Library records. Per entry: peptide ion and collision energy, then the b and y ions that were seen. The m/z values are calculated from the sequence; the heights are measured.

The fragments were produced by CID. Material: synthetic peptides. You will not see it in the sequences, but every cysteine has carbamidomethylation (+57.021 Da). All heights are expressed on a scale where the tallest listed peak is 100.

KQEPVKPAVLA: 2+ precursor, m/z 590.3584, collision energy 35
(203.139 11) y_2
(257.161 12) b_2
(302.207 3) y_3
(355.713 2) b_6^2
(373.245 2) y_4
(386.203 51) b_3
(397.760 7) y_8^2
(404.240 1) b_7^2
(439.758 4) b_8^2
(462.282 3) y_9^2
(470.297 35) y_5
(483.256 5) b_4
(489.293 43) b_9^2
(526.311 16) y_10^2
(545.835 100) b_10^2
(582.325 38) b_5
(598.392 11) y_6
(697.461 3) y_7
(710.420 50) b_6
(794.513 88) y_8
(807.472 3) b_7
(878.509 11) b_8
(923.556 42) y_9
(977.578 33) b_9
(1051.615 26) y_10

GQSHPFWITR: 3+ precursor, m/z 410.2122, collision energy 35
(186.087 9) b_2
(195.129 2) y_3^2
(276.167 9) y_2
(288.169 4) y_4^2
(327.653 2) b_6^2
(389.251 13) y_3
(410.178 4) b_4
(420.693 4) b_7^2
(477.235 2) b_8^2
(478.759 2) y_7^2
(522.275 100) y_8^2
(575.330 11) y_4
(654.299 1) b_6
(722.398 1) y_5
(819.451 4) y_6

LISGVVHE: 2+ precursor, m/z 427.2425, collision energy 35
(227.175 34) b_2
(285.119 2) y_2
(314.207 7) b_3
(370.701 1) y_7^2
(371.229 1) b_4
(384.188 4) y_3
(470.297 2) b_5
(540.278 5) y_5
(627.310 100) y_6
(740.394 1) y_7